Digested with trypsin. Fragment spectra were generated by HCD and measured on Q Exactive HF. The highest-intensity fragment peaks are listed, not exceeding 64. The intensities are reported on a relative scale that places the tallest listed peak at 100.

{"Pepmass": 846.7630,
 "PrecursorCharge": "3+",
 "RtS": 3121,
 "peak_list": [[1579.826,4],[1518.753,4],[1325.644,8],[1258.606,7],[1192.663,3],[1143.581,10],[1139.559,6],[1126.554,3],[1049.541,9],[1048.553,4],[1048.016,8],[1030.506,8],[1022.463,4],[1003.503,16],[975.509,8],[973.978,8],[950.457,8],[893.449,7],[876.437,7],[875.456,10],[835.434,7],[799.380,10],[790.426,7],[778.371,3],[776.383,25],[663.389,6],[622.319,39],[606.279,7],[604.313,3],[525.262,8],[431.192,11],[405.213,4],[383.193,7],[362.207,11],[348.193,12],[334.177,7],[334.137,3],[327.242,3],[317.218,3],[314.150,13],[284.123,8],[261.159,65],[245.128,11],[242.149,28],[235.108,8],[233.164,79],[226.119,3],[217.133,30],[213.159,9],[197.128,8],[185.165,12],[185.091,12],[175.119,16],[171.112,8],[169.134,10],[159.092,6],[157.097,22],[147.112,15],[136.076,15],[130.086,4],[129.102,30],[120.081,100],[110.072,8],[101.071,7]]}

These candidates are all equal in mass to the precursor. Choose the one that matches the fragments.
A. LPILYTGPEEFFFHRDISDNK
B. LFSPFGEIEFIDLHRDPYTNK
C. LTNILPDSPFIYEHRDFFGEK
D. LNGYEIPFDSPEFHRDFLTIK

B fits best. Tally of matched b and y ions: 3 for A, 14 for B, 1 for C and 2 for D.

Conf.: 99%
Annotated peaks:
| m/z | ion |
|---|---|
| 120.081 | Imm-F |
| 233.164 | a2 |
| 261.159 | b2 |
| 622.319 | y5 |
| 129.102 | y1-18 |
| 217.133 | int. PF-28 |
| 157.097 | int. SP-28 |
| 136.076 | Imm-Y |
| 147.112 | y1 |
| 185.091 | int. SP |
| 348.193 | b3 |
| 362.207 | y3 |
| 245.128 | int. PF |
| 431.192 | int. PFGE |
| 1143.581 | y9 |
| 110.072 | Imm-H |
| 1030.506 | y8 |
| 950.457 | b16-17^2+ |
| 235.108 | int. FS |
| 525.262 | y4 |
| 973.978 | y16^2+ |
| 1258.606 | y10 |
| 893.449 | y7 |
| 876.437 | y7-17 |
| 1139.559 | b19^2+ |
| 130.086 | y1-17 |
| 1518.753 | y12 |
| 778.371 | b7 |
| 604.313 | y5-18 |
| 334.137 | int. FGE |
| 1126.554 | y9-17 |